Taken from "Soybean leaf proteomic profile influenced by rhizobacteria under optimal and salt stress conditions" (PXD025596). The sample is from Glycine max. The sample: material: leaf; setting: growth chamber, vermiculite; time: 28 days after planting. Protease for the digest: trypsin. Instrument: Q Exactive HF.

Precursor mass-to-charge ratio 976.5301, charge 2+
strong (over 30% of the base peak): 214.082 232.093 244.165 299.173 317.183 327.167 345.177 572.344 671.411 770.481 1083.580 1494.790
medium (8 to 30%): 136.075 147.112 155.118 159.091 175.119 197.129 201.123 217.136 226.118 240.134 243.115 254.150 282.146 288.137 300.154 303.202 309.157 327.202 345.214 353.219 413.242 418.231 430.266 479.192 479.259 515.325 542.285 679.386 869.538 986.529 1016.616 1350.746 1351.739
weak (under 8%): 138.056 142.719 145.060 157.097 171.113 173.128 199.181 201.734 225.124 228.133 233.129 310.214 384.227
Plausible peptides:
1) SGSLIGSGNYFVVVGLGTPK: confident, 99%
Modified residues: none; Formula: C89H142N22O27; Theoretical neutral mass: 1951.0415 Da; Precursor error: +2.1 ppm; Cleavages seen: 14 of 19; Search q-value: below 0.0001; Neutral mass: 1951.046 Da; Order not shown by the fragments: S1-G2, G6-S7, G8-Y10, L16-G17
Marked peaks:
  136.075 immonium Y
  145.060 b2
  147.112 y1
  157.097 int(VG)
  171.113 int(IG)
  173.128 int(SL-CO)
  201.123 int(SL)
  214.082 b3-H2O
  228.133 int(GLG)
  232.093 b3
  244.165 y2
  317.183 a4
  327.167 b4-H2O
  327.202 y3-H2O
  345.177 b4
  345.214 y3
  384.227 y4-H2O
  515.325 y5
  572.344 y6
  671.411 y7
  770.481 y8
  869.538 y9
  1016.616 y10
  1350.746 y13
  1351.739 y13 iso1
  1494.790 y15